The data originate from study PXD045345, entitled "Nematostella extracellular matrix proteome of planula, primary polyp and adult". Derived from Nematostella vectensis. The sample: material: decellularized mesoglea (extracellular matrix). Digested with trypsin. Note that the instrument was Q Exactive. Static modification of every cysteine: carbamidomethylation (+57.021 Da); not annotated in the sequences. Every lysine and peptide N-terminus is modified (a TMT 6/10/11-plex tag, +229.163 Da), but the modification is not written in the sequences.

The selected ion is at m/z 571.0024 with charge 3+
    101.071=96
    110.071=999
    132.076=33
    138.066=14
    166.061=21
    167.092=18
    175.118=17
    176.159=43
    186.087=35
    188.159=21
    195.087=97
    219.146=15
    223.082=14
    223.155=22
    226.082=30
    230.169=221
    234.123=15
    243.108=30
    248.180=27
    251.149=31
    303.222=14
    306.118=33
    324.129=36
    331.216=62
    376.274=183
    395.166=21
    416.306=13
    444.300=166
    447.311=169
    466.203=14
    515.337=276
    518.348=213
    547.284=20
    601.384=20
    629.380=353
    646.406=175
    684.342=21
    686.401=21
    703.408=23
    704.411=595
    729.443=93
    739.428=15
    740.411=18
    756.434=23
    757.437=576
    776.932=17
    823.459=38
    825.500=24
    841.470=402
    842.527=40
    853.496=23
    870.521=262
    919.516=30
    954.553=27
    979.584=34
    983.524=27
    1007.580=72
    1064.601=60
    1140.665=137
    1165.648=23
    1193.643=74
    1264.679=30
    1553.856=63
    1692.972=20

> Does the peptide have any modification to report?
No modifications to list.

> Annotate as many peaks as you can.
376.274 -> y1; 447.311 -> y2; 518.348 -> y3; 704.411 -> y5; 841.470 -> y6; 954.553 -> y7; 331.216 -> b1; 444.300 -> b2; 515.337 -> b3; 629.380 -> b4; 757.437 -> b5; 870.521 -> b6; 1007.580 -> b7; 1064.601 -> b8; 1193.643 -> b9; 1264.679 -> b10; 686.401 -> y5-H2O; 823.459 -> y6-H2O; 739.428 -> b5-H2O; 740.411 -> b5-NH3; 853.496 -> b6-NH3; 303.222 -> a1; 416.306 -> a2; 601.384 -> a4; 729.443 -> a5; 842.527 -> a6; 979.584 -> a7; 1165.648 -> a9; 167.092 -> internal HG-CO; 186.087 -> internal AN; 195.087 -> internal HG; 223.155 -> internal LH-CO; 243.108 -> internal NQ; 251.149 -> internal LH; 306.118 -> internal HGE-H2O; 324.129 -> internal HGE; 395.166 -> internal HGEA; 101.071 -> Q immonium; 110.071 -> H immonium; 230.169 -> intact tag

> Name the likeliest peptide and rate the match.
TLANQLHGEAAK (secure)

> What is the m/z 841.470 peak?
What appears at m/z 841.470 is y6, namely the last 6 residues (HGEAAK), charge 1+.